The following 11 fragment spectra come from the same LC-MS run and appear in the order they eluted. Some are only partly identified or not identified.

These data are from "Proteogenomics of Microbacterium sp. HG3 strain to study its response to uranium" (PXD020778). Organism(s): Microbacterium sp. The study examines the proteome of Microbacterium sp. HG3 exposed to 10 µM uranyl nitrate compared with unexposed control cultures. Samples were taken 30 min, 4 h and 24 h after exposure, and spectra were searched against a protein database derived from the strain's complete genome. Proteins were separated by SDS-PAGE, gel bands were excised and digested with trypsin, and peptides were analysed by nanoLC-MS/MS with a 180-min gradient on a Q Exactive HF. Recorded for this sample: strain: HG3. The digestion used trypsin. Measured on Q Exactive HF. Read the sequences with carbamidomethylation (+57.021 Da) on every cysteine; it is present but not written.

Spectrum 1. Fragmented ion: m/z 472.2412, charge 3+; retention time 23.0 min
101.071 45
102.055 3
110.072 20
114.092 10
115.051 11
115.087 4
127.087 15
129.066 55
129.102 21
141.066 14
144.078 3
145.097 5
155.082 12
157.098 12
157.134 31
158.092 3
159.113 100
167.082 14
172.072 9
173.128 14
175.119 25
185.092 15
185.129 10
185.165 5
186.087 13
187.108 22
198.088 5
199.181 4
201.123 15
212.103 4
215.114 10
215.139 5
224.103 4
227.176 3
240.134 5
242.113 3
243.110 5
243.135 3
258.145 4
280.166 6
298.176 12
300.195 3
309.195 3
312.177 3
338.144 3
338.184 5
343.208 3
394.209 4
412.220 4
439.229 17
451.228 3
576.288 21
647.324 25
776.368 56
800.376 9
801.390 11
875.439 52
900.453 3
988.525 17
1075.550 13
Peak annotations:
ion	m/z
y1 +R	175.119
y2 +Y	338.184
y3 +T	439.229
y4 +H	576.288
y5 +A	647.324
y6 +E	776.368
y7 +V	875.439
y8 +L	988.525
y9 +S	1075.550
b2 +AG	129.066
b3 +G	186.087
b4 +G	243.110
a2	101.071
a3	158.092
a4	215.114
GG internal	115.051
GP-28 internal	127.087
GP internal	155.082
PS-28 internal	157.098
PS-18 internal	167.082
GGG internal	172.072
SL-28 internal	173.128
PS internal	185.092
SL internal	201.123
GGP internal	212.103
GPS-18 internal	224.103
GPS internal	242.113
PSL-18 internal	280.166
PSL internal	298.176
EAH internal	338.144
immonium E	102.055
immonium H	110.072
Putative peptide: AGGGPSLVEAHTYR
Match confidence: 99%
Also possible: none close
PTMs: none
Elemental formula: C61H95N19O20
Precursor mass error: +1.2 ppm
Order not shown by the fragments: A1-G2

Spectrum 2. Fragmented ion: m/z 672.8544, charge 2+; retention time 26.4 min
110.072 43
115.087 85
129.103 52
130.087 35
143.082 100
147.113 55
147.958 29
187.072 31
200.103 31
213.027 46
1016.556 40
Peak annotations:
ion	m/z
y1 +K	147.113
y9	1016.556
b2 +AA	143.082
b3 +G	200.103
y1-18	129.103
y1-17	130.087
a2	115.087
GE internal	187.072
Putative peptide: AAGEADIKEAIEK
Match confidence: 60%
Also possible: AAGEADLKEAIEK (25%)

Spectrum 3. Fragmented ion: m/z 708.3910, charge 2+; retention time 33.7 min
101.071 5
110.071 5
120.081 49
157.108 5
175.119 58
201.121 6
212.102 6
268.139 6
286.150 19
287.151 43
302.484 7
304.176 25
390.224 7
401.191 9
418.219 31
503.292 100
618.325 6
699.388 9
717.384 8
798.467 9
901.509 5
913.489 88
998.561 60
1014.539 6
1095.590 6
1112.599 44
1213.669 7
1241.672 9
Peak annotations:
ion	m/z
y1 +R	175.119
y4 +TVQ	503.292
y5 +D	618.325
y6 +V	717.384
y8 +AL	901.509
y9 +P	998.561
y10 +N	1112.599
b2 +FR	304.176
b3 +N	418.219
b6 +PAL	699.388
b7 +V	798.467
b8 +D	913.489
b9 +T	1014.539
b11 +VQ	1241.672
y1-18	157.108
y2-17	286.150
b2-17	287.151
b3-17	401.191
b10-18	1095.590
a3	390.224
a11	1213.669
TV internal	201.121
NP internal	212.102
immonium Q	101.071
immonium F	120.081
Putative peptide: FRNPALVDTVQR
Match confidence: 99%
Also possible: none close
PTMs: none
Elemental formula: C62H102N20O18
Precursor mass error: -0.5 ppm
Order not shown by the fragments: F1-R2, A5-L6, V10-Q11

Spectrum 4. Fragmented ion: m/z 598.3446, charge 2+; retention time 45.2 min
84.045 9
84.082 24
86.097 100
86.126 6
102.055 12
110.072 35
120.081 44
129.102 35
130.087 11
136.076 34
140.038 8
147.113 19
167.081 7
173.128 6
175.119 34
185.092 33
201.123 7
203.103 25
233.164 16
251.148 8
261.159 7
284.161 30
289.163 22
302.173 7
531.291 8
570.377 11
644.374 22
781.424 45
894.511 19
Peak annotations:
ion	m/z
y1 +R	175.119
y2 +N	289.163
y4 +IE	531.291
y5 +L	644.374
y6 +H	781.424
y7 +L	894.511
b2 +TT	203.103
b3 +V	302.173
b2-18	185.092
b3-18	284.161
TV-28 internal	173.128
TV internal	201.123
immonium E-18	84.045
immonium L/I	86.097
immonium E	102.055
immonium H	110.072
Putative peptide: TTVLHLIENR
Match confidence: 99%
Also possible: none close
PTMs: none
Elemental formula: C52H90N16O16
Precursor mass error: +2.2 ppm
Order not shown by the fragments: I7-E8

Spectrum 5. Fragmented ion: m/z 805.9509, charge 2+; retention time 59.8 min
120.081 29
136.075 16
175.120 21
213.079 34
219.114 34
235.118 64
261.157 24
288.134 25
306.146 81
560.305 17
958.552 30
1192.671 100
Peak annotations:
ion	m/z
y3 +GGK	261.157
y6 +AVE	560.305
y10	958.552
y12 +PH	1192.671
b2 +FA	219.114
b3 +S	306.146
b3-18	288.134
PH internal	235.118
immonium F	120.081
Putative peptide: FASIPHATLIAVEGGK
Match confidence: 90%
Also possible: none close
PTMs: none
Elemental formula: C74H119N19O21
Precursor mass error: +2.8 ppm
Order not shown by the fragments: F1-A2, P5-H6, A7-I10, A11-E13, G14-K16

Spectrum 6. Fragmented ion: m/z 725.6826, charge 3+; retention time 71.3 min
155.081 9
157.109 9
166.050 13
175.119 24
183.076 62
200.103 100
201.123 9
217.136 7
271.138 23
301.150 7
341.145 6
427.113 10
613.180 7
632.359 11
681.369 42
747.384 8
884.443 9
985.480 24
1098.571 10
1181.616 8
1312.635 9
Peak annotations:
ion	m/z
y1 +R	175.119
y6	632.359
y7 +D	747.384
y8 +H	884.443
y9 +T	985.480
y10 +I	1098.571
b2 +AQ	200.103
b3 +A	271.138
y1-18	157.109
b2-17	183.076
TGAA internal	301.150
Putative peptide: AQAETGAAVM(ox)MITHDMGVVAR
Match confidence: 50%
Also possible: AQAETGAAVMM(ox)ITHDMGVVAR (40%)

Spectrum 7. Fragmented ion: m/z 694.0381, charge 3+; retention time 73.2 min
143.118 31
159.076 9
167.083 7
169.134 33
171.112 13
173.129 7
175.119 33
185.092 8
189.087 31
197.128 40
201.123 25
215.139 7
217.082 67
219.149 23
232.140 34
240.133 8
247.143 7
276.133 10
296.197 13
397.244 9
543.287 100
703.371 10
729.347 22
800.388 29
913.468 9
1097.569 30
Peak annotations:
ion	m/z
y1 +R	175.119
y5	543.287
y7 +AD	729.347
y8 +A	800.388
y9 +I	913.468
y11 +PS	1097.569
b2 +SE	217.082
a2	189.087
GT internal	159.076
PS-18 internal	167.083
PV-28 internal	169.134
VT-28 internal	173.129
PS internal	185.092
PV internal	197.128
VT internal	201.123
PVV internal	296.197
PVVT internal	397.244
Putative peptide: SEIPVVTVGTPSIAADPEAAR
Match confidence: 90%
Also possible: none close
PTMs: none
Elemental formula: C90H150N24O32
Precursor mass error: +3.7 ppm
Order not shown by the fragments: S1-E2, I3-T10, P11-S12, A15-D16, P17-A20

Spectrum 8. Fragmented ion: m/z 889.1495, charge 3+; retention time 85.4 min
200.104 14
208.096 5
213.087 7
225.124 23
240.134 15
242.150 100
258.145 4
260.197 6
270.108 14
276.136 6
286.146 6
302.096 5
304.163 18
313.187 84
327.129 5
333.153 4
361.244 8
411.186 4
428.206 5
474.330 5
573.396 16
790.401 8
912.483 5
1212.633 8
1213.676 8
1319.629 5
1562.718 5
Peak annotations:
ion	m/z
y2 +IK	260.197
y3 +T	361.244
y4 +L	474.330
y5 +V	573.396
y12	1213.676
b2 +IQ	242.150
b3 +A	313.187
b2-17	225.124
QA internal	200.104
DGE internal	302.096
Putative peptide: IQALDGEVDLEIRPGVQSGDVLTIK
Match confidence: 90%
Also possible: none close
PTMs: none
Elemental formula: C116H197N31O40
Precursor mass error: -2.5 ppm
Order not shown by the fragments: I1-Q2, L4-R13, P14-D20, I24-K25

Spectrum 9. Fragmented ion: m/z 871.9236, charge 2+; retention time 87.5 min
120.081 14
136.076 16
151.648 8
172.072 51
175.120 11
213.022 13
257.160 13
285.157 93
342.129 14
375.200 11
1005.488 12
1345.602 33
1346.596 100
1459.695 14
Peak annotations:
ion	m/z
y1 +R	175.120
y3 +EA	375.200
y12	1345.602
b2 +NG	172.072
b3 +I	285.157
a3	257.160
PED internal	342.129
Putative peptide: NGILPEDWASAVDEAR
Match confidence: 90%
Also possible: none close
PTMs: none
Elemental formula: C75H115N21O27
Precursor mass error: +3.2 ppm
Order not shown by the fragments: N1-G2, P5-D13, E14-A15

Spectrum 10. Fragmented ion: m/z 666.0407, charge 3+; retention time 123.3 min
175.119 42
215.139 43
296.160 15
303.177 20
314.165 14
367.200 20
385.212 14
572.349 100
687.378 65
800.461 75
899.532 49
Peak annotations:
ion	m/z
y1 +R	175.119
y2 +Q	303.177
y5 +GVL	572.349
y6 +D	687.378
y7 +L	800.461
y8 +V	899.532
b4	385.212
b3-18	296.160
b4-18	367.200
a2	215.139
Putative peptide: ELAALAETAGAVVLDGVLQR
Match confidence: 90%
Also possible: none close
PTMs: none
Elemental formula: C87H150N24O29
Precursor mass error: +0.1 ppm
Order not shown by the fragments: E1-A4, L5-V12, G16-L18

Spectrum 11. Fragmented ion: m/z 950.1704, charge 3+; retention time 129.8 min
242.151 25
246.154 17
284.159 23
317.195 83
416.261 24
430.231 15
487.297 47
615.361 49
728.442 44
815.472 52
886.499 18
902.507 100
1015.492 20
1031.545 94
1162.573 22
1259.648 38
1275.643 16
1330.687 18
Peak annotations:
ion	m/z
y2 +AR	246.154
y3 +A	317.195
y4 +V	416.261
y5 +A	487.297
y6 +Q	615.361
y7 +L	728.442
y8 +S	815.472
y9 +S	902.507
y10 +E	1031.545
y12 +DL	1259.648
y13 +A	1330.687
b4	430.231
b3-18	284.159
b8-18	886.499
LQ internal	242.151
Putative peptide: TSLQLFTIKDELEADLESSLQAVAAR
Match confidence: 90%
Also possible: none close
PTMs: none
Elemental formula: C124H206N32O44
Precursor mass error: +1.0 ppm
Order not shown by the fragments: T1-Q4, L5-E13, D15-L16, A25-R26